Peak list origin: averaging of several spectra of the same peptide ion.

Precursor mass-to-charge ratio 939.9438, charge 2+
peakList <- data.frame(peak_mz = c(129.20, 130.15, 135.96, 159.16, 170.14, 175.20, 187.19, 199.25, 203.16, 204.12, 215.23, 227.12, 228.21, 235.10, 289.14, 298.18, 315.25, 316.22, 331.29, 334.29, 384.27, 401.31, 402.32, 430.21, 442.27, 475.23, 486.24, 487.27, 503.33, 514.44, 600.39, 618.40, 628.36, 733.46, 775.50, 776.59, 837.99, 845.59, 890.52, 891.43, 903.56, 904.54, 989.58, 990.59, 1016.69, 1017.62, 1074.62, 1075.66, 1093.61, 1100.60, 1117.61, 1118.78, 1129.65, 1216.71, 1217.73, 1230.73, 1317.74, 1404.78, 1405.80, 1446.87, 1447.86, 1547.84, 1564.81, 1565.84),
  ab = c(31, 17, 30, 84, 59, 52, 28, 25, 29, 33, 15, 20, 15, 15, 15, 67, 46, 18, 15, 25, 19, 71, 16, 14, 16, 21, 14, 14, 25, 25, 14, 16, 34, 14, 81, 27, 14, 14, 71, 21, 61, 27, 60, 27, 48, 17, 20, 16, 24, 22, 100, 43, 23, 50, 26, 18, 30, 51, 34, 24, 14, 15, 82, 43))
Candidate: WQC[Carbamidomethyl]STVQVDFNLPER 0.99
Bond coverage: 12 of 14
Fragment assignments: 175.20 -> y(1), 401.31 -> y(3), 514.44 -> y(4), 628.36 -> y(5), 775.50 -> y(6), 890.52 -> y(7), 989.58 -> y(8), 1117.61 -> y(9), 1216.71 -> y(10), 1317.74 -> y(11), 1404.78 -> y(12), 1564.81 -> y(13), 315.25 -> b(2), 475.23 -> b(3), 384.27 -> y(3)-NH3, 1100.60 -> y(9)-NH3, 837.99 -> y(14)-H2O(2+), 298.18 -> b(2)-NH3, 1547.84 -> a(13) or y(13)-NH3, 402.32 -> y(3)+i, 776.59 -> y(6)+i, 891.43 -> y(7)+i, 990.59 -> y(8)+i, 1118.78 -> y(9)+i, 1217.73 -> y(10)+i, 1405.80 -> y(12)+i, 1565.84 -> y(13)+i

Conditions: Sampled organism(s): Zea mays. Ion dissociation was performed by HCD. Expect fragment mass errors of up to 0.5 m/z.